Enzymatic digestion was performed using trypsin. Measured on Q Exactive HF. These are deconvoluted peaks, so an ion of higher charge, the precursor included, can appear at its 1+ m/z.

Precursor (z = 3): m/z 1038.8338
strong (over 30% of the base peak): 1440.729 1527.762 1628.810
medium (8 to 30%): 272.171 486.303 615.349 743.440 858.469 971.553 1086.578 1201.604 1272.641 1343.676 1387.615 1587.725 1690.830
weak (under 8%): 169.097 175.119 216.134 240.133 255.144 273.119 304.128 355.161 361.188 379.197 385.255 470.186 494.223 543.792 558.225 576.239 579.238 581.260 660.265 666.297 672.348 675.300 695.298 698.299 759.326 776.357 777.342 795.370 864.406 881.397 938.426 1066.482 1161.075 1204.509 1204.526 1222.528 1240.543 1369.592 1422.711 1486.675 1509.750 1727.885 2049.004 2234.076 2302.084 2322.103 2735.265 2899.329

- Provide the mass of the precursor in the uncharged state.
  Using (m/z − 1.00728) × 3, the mass is 3113.480 Da.

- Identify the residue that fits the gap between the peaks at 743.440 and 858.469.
  Observed difference: 115.029. Matching residue: aspartate (D). Residue mass: 115.027.

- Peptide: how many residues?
  Residues: 29.

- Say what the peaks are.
  175.119 [y1+ +R], 272.171 [y2+ +P], 385.255 [y3+ +L], 486.303 [y4+ +T], 615.349 [y5+ +E], 743.440 [y6+ +K], 858.469 [y7+ +D], 971.553 [y8+ +I], 1086.578 [y9+ +D], 543.792 [y9++], 1201.604 [y10+ +D], 1272.641 [y11+ +A], 1343.676 [y12+ +A], 672.348 [y12++], 1440.729 [y13+ +P], 1527.762 [y14+ +S], 1628.810 [y15+ +T], 1727.885 [y16+ +V], 2049.004 [y19+ +SSF], 2234.076 [y21+ +GQ], 216.134 [b2+ +SK], 379.197 [b3+ +Y], 494.223 [b4+ +D], 581.260 [b5+ +S], 695.298 [b6+ +N], 881.397 [b8+ +VS], 938.426 [b9+ +G], 1066.482 [b10+ +Q], 1240.543 [b12+ +SS], 1387.615 [b13+ +F], 1486.675 [b14+ +V], 1587.725 [b15+ +T], 255.144 [y2-NH3+], 1422.711 [y13-H2O+], 1509.750 [y14-H2O+], 361.188 [b3-H2O+], 776.357 [b7-H2O+], 777.342 [b7-NH3+], 1222.528 [b12-H2O+], 1369.592 [b13-H2O+], 169.097 [internal-PA], 240.133 [internal-PAA], 273.119 [internal-SGQ], 355.161 [internal-PAAD], 470.186 [internal-PAADD]

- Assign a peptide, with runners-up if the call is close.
  SKYDSNVSGQSSFVTSPAADDIDKETLPR
Confidence: 0.99
Also possible: n/a

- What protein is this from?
  OCIA domain-containing protein 1 (Ociad1, G3IEB4), residues 132 to 160.

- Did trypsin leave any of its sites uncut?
  Yes, 2; the enzyme did not cut after K2 and K24.